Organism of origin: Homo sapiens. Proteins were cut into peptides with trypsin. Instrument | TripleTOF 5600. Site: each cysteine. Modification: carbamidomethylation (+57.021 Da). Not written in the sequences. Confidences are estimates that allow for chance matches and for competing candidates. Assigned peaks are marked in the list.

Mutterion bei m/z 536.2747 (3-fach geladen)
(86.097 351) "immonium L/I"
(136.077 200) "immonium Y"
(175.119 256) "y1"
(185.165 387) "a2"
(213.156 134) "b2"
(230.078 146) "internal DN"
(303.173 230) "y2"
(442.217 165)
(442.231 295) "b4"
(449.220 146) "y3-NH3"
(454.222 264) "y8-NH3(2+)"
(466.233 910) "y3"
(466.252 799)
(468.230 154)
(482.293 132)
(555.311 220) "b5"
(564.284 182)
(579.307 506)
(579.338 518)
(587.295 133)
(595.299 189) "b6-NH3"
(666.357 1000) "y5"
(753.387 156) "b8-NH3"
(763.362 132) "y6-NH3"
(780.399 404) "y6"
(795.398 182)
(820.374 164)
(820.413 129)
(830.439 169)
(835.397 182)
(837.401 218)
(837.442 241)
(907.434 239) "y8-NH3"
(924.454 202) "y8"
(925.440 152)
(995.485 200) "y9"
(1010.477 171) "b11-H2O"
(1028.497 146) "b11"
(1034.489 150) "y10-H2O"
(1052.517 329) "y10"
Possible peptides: {"IVDNLGASGNSLYQR": 0.99}
Modifications: none; Monoisotopic mass: 1605.8111 Da; Intensity explained: 63%; Backbone bonds with an ion: 11 of 14; From protein: Superkiller complex protein 3 (SKIC3, Q6PGP7); Position in protein: 335-349